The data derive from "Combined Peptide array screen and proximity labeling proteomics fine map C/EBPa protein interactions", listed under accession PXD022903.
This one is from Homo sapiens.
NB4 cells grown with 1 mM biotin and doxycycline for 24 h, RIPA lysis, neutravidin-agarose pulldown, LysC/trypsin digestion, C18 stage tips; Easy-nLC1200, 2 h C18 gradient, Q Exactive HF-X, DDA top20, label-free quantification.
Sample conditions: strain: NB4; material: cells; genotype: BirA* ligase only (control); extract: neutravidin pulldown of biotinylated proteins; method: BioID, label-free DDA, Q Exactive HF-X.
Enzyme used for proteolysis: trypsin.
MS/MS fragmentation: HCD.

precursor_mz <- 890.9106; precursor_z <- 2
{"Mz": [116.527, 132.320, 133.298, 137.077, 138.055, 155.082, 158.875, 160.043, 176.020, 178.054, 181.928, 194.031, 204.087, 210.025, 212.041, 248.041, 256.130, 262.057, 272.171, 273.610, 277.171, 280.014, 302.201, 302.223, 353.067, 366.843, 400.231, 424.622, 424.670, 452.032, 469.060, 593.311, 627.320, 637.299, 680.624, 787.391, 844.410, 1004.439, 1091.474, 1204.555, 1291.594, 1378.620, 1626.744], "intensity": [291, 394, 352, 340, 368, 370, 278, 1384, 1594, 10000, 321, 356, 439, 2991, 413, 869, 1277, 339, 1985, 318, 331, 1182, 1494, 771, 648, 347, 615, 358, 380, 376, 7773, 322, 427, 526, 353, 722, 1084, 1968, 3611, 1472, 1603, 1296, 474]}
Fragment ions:
272.171  y2 +PR
400.231  y3 +Q
787.391  y7
844.410  y8 +G
1004.439  y9 +C(cam)
1091.474  y10 +S
1204.555  y11 +L
1291.594  y12 +S
1378.620  y13 +S
1626.744  y15 +TF
155.082  b2 +GP
256.130  b3 +T
637.299  y12-H2O^2+
Proposed peptide: GPTFSSLSC(cam)GGGC(cam)LQPR
Match probability: 0.99
Error: +1.9 ppm; Share of listed intensity explained: 32%; Backbone bonds with an ion: 11 of 16; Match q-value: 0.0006